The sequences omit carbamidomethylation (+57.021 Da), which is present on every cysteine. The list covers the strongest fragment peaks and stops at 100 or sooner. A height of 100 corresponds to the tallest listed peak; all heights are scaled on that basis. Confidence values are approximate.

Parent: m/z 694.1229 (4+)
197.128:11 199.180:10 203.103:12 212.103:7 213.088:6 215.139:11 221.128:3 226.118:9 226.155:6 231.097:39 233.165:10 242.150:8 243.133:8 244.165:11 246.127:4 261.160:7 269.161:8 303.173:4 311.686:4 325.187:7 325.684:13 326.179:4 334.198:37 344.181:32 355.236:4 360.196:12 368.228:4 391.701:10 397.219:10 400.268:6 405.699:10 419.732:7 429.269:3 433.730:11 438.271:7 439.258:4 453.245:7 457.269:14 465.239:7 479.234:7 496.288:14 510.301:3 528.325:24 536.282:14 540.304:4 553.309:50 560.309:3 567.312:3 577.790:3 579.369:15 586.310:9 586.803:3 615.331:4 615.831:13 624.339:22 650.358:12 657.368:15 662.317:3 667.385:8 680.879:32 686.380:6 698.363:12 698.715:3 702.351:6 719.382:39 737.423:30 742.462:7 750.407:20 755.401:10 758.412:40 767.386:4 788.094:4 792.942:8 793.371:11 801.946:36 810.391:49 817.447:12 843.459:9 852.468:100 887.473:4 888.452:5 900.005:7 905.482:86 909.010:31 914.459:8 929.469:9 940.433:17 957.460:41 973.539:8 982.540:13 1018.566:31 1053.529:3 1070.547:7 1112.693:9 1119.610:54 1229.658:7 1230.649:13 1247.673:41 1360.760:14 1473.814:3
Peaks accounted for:
mz,ion
197.13,int(LT-H2O)
203.10,int(TE-CO)
213.09,int(TE-H2O)
215.14,int(LT)
226.16,y2-H2O
231.10,int(TE)
233.17,int(FL-CO)
242.15,int(IQ)
243.13,int(EL)
244.17,y2
261.16,int(FL)
325.68,b6++
344.18,int(LTE)
355.24,int(LIQ)
368.23,b3
400.27,y3
405.70,b7++
453.25,y7++
479.23,b8++
496.29,b4
528.33,y4
536.28,b5-NH3
553.31,b5
560.31,y9++
577.79,b10-NH3++
615.33,y10-H2O++
615.83,y10-NH3++
624.34,y10++
650.36,b6
657.37,y5
680.88,y11++
698.36,b12-H2O++
737.42,y12++
758.41,y6
792.94,y13-H2O++
793.37,b7-NH3
801.95,y13++
810.39,b7
843.46,y14-H2O++
852.47,y14++
887.47,y7-H2O
888.45,y7-NH3
900.01,y15-H2O++
905.48,y7
909.01,y15++
929.47,a8
940.43,b8-NH3
957.46,b8
973.54,y16-H2O++
982.54,y16++
1018.57,y8
1070.55,b9
1119.61,y9
1229.66,y10-H2O
1230.65,y10-NH3
1247.67,y10
1360.76,y11
Peptide: (carb)-VPKQGPCFLTELIQTIFTEQRPK
Estimated probability: 90%
PTMs: carbamylation on the N-terminus | Elemental formula: C125H201N33O36S | Mass error: -0.3 ppm | Matched intensity: 75% | Species: Nematostella vectensis | Residues the ladder does not order: V1-K3, P22-K23

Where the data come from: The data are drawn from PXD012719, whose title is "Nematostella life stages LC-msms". The analysed material came from Nematostella vectensis. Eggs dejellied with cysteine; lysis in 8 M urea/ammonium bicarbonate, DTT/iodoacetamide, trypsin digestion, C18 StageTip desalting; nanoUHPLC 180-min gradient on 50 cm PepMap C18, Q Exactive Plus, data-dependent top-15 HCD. Proteins were digested with trypsin. Fragmentation used: HCD.